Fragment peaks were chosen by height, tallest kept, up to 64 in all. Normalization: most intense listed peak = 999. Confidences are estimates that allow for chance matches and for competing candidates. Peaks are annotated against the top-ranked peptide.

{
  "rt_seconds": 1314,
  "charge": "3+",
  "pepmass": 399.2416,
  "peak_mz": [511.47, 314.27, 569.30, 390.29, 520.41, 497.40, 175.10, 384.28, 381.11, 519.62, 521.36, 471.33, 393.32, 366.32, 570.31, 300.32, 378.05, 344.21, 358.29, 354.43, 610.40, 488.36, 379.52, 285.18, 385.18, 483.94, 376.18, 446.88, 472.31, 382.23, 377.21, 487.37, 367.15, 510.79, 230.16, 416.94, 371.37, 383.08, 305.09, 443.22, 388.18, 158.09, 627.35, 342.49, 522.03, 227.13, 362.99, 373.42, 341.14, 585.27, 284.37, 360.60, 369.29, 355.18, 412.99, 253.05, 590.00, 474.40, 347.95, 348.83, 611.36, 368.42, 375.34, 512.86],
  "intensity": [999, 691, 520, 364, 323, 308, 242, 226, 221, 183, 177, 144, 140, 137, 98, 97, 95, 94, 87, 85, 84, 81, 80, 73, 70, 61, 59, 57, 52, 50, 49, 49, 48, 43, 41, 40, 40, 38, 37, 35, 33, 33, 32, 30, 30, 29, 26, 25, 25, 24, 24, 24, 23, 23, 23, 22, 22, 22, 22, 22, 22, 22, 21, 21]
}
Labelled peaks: y1+ +R at 175.10 | y5+ at 569.30 | b2+ +(tmt)-AG at 358.29 | b3+ +L at 471.33 | b4+ +R at 627.35 | b4++ at 314.27 | b8++ at 511.47 | y3-NH3+ at 384.28 | precursor-H2O+++ at 393.32 | y3-NH3+ iso1 at 385.18 | y5+ iso1 at 570.31
Interpretation: (tmt)-AGLRPAPER 99%
Mods: a TMT 6/10/11-plex tag on the N-terminus
Elemental formula: C49[13C]4H91N16[15N]O14
Monoisotopic mass: 1194.7036 Da
Precursor error: -0.5 ppm
Share of listed intensity explained: 47%
Cleavages seen: 4 of 8
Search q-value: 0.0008
Taxon: Homo sapiens
Neutral mass: 1194.703 Da

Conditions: The biological source of the sample is Homo sapiens. Sample conditions: fraction: 17. Digestion: trypsin. Measured on Orbitrap Fusion Lumos (CID). Expect fragment mass errors of up to 0.5 m/z.